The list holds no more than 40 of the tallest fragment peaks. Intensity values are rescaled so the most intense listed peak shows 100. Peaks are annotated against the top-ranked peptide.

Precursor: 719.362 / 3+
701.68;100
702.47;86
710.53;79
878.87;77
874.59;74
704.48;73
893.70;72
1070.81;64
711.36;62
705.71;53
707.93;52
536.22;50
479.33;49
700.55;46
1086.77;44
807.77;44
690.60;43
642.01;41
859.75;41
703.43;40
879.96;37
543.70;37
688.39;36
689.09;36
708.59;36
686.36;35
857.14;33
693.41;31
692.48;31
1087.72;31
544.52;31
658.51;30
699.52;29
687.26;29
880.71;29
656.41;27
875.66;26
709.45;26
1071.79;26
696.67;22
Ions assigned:
543.70 y5
658.51 y6 +D
874.59 y8 +SE
1070.81 y10 +PV
536.22 y10²⁺
878.87 y16²⁺
1086.77 b10
642.01 b12²⁺ +PV
807.77 b15²⁺ +SED
857.14 b16²⁺ +V
696.67 b7-NH3
875.66 y8+i
1071.79 y10+i
1087.72 b10+i
Putative peptide: SGQKPSKDEEPVSEDVSPLK
Estimated confidence: 90%
Modifications: none
Calculated monoisotopic mass: 2155.0645 Da
Share of listed intensity explained: 33%
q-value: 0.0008
Observed mass: 2155.064 Da

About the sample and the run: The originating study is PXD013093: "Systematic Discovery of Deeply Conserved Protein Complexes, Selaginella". Sample from Selaginella moellendorffii. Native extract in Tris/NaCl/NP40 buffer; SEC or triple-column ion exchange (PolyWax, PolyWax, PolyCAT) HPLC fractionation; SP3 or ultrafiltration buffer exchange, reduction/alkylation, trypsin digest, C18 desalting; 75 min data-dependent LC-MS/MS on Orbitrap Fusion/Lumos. Sample conditions: run type: fraction series; material: green tissue; extract: native protein extract, size exclusion chromatography; fraction: SEC fraction 04. Proteins were digested with trypsin. Analysis was carried out on Orbitrap Fusion Lumos. Fragment m/z values are accurate only to about 0.5.